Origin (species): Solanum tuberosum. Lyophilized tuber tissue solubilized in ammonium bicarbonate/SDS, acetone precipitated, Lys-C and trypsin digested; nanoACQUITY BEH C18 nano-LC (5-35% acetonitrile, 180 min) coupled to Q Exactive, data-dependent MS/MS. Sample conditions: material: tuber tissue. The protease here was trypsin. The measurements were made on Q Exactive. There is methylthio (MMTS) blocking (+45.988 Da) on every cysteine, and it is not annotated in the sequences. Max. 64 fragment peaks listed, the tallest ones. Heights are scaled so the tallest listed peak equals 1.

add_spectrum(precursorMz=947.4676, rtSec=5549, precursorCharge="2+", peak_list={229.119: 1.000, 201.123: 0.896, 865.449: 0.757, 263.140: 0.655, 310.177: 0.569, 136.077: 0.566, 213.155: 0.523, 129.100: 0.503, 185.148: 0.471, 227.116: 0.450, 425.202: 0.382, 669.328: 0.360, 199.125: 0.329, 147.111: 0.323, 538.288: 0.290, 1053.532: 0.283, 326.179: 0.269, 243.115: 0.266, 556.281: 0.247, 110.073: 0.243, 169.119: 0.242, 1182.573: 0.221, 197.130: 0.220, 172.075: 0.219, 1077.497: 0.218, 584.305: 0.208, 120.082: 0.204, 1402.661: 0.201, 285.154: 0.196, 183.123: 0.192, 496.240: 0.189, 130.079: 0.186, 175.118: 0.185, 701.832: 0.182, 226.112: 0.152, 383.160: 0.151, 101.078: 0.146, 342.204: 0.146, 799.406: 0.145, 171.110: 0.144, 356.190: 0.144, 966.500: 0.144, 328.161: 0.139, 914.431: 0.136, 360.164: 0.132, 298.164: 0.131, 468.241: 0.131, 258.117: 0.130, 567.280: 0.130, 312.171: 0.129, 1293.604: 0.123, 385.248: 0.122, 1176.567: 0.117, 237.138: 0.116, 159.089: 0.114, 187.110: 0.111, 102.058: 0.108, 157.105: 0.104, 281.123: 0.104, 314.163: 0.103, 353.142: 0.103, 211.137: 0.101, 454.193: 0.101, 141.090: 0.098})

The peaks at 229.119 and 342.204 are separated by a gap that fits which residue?
Difference 113.085, in line with leucine or isoleucine (L/I) (residue mass 113.084).

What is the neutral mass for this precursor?
The calculation (m/z − 1.00728) × 2 returns 1892.921 Da.

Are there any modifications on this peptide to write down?
None.

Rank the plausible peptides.
DLIGNAQESTPVMLDYK
Estimated confidence: 99%

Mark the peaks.
b2	229.119
a2	201.123
y7	865.449
y2	310.177
imm(Y)	136.077
y3	425.202
y5	669.328
y1	147.111
y4	538.288
y9	1053.532
internal-PVMLD	556.281
y10	1182.573
internal-PV	197.130
b6	584.305
internal-IGN	285.154
b5-NH3	496.240
b3	342.204
y8	966.500
b6-NH3	567.280
y11-NH3	1293.604

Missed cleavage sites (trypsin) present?
None present.